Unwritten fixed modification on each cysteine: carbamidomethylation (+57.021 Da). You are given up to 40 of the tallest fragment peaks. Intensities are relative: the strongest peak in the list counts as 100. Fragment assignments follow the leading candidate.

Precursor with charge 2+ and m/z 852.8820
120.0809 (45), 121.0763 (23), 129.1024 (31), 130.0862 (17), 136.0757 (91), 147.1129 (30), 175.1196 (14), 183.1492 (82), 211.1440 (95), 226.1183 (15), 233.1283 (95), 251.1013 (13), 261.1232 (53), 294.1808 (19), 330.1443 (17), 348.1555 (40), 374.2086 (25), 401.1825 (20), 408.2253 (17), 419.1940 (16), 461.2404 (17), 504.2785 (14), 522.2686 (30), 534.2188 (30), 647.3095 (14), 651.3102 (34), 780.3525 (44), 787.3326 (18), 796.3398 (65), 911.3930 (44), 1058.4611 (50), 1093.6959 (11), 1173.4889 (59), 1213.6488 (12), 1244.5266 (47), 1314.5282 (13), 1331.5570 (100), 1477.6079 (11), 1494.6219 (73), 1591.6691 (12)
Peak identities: {"120.08": "immonium F", "129.10": "y1-H2O", "130.09": "y1-NH3", "136.08": "immonium Y", "147.11": "y1", "183.15": "a2", "211.14": "b2", "233.13": "int. PY-CO", "251.10": "int. YS", "261.12": "int. PY", "294.18": "y2", "330.14": "int. PYS-H2O", "348.16": "int. PYS", "374.21": "b3", "408.23": "y3", "419.19": "int. PYSA", "461.24": "b4", "522.27": "y4", "534.22": "int. PYSAD", "647.31": "b6", "651.31": "y5", "780.35": "y6", "787.33": "y13-H2O++", "796.34": "y13++", "911.39": "y7", "1058.46": "y8", "1173.49": "y9", "1244.53": "y10", "1314.53": "y11-NH3", "1331.56": "y11", "1477.61": "y12-NH3", "1494.62": "y12", "1591.67": "y13"}
Candidate peptides:
1. LPYSADFMEENNFK [secure, 99%]
Calculated monoisotopic mass: 1703.7501 Da | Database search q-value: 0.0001 | Protein match: Serine/threonine protein phosphatase 7 (GL50803_007588, A8BSI3) | Protein positions: 289-302 | Species: Giardia intestinalis | Stretches of unproven order: none

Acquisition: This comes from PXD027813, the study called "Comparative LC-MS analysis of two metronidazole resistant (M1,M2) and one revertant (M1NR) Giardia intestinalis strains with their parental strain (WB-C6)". The biological material was derived from Giardia lamblia ATCC 50803. Conditions of this sample: material: trophozoite cells; medium: TYI-S-33; strain: WB-C6; genotype: parental, metronidazole sensitive. Proteins were cut into peptides with trypsin. Setup: Q Exactive Plus, HCD.